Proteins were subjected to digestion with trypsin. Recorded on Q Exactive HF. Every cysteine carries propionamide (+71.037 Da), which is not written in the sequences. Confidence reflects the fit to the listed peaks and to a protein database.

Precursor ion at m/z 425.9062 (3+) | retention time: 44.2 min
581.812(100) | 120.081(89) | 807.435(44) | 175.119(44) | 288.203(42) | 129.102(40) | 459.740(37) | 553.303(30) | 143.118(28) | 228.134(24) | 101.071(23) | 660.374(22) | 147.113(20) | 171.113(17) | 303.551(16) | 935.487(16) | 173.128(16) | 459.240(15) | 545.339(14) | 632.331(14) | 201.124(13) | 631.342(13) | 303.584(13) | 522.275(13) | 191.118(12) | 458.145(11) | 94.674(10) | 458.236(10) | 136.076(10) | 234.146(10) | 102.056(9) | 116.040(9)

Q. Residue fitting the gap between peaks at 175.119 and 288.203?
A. A residue mass of 113.084, that of leucine or isoleucine (L/I), matches the observed gap of 113.084.

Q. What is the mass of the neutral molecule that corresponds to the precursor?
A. In daltons, 1274.697, from (m/z − 1.00728) × 3.

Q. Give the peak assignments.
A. 175.119 y1 +R; 288.203 y2 +L; 545.339 y4 +KE; 807.435 y6 +FD; 935.487 y7 +Q; 553.303 y9++ +GL; 581.812 y10++ +G; 171.113 b2 +LG; 228.134 b3 +G; 459.240 y7-H2O++; 459.740 y7-NH3++; 143.118 a2; 101.071 immonium Q; 102.056 immonium E; 120.081 immonium F

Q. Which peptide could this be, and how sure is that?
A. LGGLQFDKELR - 0.99

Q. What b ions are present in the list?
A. b2 and b3.

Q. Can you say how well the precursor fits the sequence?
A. The m/z calculates to 425.9067, so the error is -1.2 ppm.

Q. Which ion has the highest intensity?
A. The peak at m/z 581.812 is the ion y10++, which here means the last 10 residues (GGLQFDKELR), charge 2+.

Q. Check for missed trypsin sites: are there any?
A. 1, namely after K8.